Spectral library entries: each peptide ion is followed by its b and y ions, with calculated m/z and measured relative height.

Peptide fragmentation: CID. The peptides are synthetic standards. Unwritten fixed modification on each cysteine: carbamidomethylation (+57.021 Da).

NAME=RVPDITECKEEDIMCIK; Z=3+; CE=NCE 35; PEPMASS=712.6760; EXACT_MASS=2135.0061
(256.177 9) <b(2)>|(260.197 5) <y(2)>|(332.680 5) <y(5)²⁺>|(341.698 12) <b(6)²⁺>|(353.230 3) <b(3)>|
(406.219 3) <b(7)²⁺>|(420.228 22) <y(3)>|(454.714 3) <y(7)²⁺>|(468.257 73) <b(4)>|(486.234 5) <b(8)²⁺>|
(550.282 19) <b(9)²⁺>|(551.268 35) <y(4)>|(581.341 33) <b(5)>|(583.283 23) <y(9)²⁺>|(614.803 36) <b(10)²⁺>|
(663.299 71) <y(10)²⁺>|(664.352 100) <y(5)>|(679.324 29) <b(11)²⁺>|(682.388 53) <b(6)>|(727.820 26) <y(11)²⁺>|
(736.838 63) <b(12)²⁺>|(778.344 12) <y(12)²⁺>|(779.379 41) <y(6)>|(793.380 27) <b(13)²⁺>|(811.431 79) <b(7)>|
(834.886 78) <y(13)²⁺>|(858.900 27) <b(14)²⁺>|(892.399 8) <y(14)²⁺>|(908.422 50) <y(7)>|(938.916 17) <b(15)²⁺>|
(940.926 12) <y(15)²⁺>|(971.461 45) <b(8)>|(990.460 14) <y(16)²⁺>|(995.458 18) <b(16)²⁺>|(1037.464 68) <y(8)>|
(1099.556 53) <b(9)>|(1165.559 13) <y(9)>|(1325.590 4) <y(10)>|(1454.632 1) <y(11)>
$$$$

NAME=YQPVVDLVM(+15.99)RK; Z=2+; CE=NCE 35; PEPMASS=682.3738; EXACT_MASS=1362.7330
(292.129 13) <b(2)>|(438.752 2) <y(7)²⁺>|(450.249 1) <y(3)>|(488.250 2) <b(4)>|(536.813 100) <y(9)²⁺>|
(549.318 3) <y(4)>|(587.319 3) <b(5)>|(600.842 2) <y(10)²⁺>|(662.402 12) <y(5)>|(702.346 3) <b(6)>|
(777.429 8) <y(6)>|(876.497 7) <y(7)>|(975.566 2) <y(8)>|(1072.618 48) <y(9)>
$$$$

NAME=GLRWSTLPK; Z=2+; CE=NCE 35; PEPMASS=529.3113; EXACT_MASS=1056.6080
(244.166 39) <y(2)>|(327.214 3) <b(3)>|(357.250 3) <y(3)>|(456.259 2) <b(8)²⁺>|(458.297 1) <y(4)>|
(600.325 1) <b(5)>|(701.373 6) <b(6)>|(731.409 4) <y(6)>|(814.457 100) <b(7)>
$$$$